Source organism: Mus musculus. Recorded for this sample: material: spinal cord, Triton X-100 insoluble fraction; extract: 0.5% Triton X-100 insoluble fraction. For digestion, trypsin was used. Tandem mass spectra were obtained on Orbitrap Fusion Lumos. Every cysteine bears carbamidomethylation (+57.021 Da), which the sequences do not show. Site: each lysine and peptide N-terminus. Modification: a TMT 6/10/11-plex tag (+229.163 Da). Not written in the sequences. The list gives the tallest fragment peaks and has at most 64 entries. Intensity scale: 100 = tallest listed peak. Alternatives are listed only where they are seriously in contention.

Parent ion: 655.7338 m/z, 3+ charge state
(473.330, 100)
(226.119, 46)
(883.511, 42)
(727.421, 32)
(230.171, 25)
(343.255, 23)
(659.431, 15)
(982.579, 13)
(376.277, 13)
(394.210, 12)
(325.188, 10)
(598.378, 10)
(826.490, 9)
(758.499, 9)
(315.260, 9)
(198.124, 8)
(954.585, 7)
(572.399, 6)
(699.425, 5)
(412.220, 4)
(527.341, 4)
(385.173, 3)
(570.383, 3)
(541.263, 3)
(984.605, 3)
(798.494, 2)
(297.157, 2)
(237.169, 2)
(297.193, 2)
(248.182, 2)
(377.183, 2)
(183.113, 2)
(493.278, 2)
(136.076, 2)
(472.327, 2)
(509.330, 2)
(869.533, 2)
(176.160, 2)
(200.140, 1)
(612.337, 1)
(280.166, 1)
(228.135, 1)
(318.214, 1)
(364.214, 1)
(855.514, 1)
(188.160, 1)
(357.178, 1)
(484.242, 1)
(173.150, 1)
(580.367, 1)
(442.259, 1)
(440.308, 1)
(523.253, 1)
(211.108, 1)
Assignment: LPSAEVGVPQVSVPK
Assignment confidence: 0.99
Formula: C84[13C]8H155N19[15N]2O25; Theoretical neutral mass: 1964.1712 Da; Precursor mass error: +4.3 ppm; Intensity explained: 91%; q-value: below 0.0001; Organism: Mus musculus
Labelled peaks:
376.277 → y1
473.330 → y2
237.169 → y2++
572.399 → y3
659.431 → y4
758.499 → y5
343.255 → b1
440.308 → b2
527.341 → b3
598.378 → b4
727.421 → b5
826.490 → b6
883.511 → b7
982.579 → b8
869.533 → y6-NH3
509.330 → b3-H2O
580.367 → b4-H2O
315.260 → a1
570.383 → a4
699.425 → a5
798.494 → a6
855.514 → a7
954.585 → a8
198.124 → internal PQ-CO
200.140 → internal QV-CO
226.119 → internal PQ
228.135 → internal QV
325.188 → internal VPQ
357.178 → internal AEVG
385.173 → internal PSAE
412.220 → internal PQVS
484.242 → internal PSAEV
541.263 → internal PSAEVG
230.171 → whole tag